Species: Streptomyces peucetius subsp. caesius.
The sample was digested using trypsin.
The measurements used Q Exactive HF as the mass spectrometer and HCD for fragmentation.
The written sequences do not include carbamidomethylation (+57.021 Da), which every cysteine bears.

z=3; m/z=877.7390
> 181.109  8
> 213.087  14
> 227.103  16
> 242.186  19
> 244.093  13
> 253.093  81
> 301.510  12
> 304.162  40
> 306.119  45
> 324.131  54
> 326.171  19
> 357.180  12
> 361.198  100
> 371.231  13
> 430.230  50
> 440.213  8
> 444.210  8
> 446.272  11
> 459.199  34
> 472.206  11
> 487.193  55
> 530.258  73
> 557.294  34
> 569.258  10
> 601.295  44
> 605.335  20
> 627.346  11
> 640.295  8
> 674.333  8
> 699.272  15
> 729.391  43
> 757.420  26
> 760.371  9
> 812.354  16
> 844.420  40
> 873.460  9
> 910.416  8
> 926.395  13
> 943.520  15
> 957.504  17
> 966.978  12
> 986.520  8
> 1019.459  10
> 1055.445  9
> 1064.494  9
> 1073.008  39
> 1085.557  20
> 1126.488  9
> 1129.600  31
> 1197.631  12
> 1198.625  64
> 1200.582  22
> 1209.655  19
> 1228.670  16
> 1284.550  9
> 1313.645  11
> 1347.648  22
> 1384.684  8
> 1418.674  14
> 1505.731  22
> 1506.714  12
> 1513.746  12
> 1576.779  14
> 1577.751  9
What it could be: {"HDAYPDLNEASAFDQIDKAPEER": "99%"}
Formula: C113H167N31O42
Bond coverage: 18 of 22
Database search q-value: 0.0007
Observed mass: 2630.195 Da
Residues whose order the peaks leave open: H1-D2, P5-D6, P20-E21, E22-R23
Peak labels: 304.162: y2 | 530.258: y4 | 601.295: y5 | 729.391: y6 | 844.420: y7 | 957.504: y8 | 1085.557: y9 | 1200.582: y10 | 1347.648: y11 | 674.333: y11 2+ | 1418.674: y12 | 1505.731: y13 | 1576.779: y14 | 910.416: y16 2+ | 966.978: y17 2+ | 1073.008: y19 2+ | 253.093: b2 | 324.131: b3 | 487.193: b4 | 699.272: b6 | 812.354: b7 | 926.395: b8 | 1055.445: b9 | 1126.488: b10 | 1284.550: b12 | 1064.494: y19-NH3 2+ | 306.119: b3-H2O | 459.199: a4 | 213.087: int PD | 227.103: int PE | 244.093: int NE | 326.171: int PDL | 357.180: int LNE | 440.213: int PDLN | 472.206: int DLNE | 569.258: int PDLNE | 640.295: int PDLNEA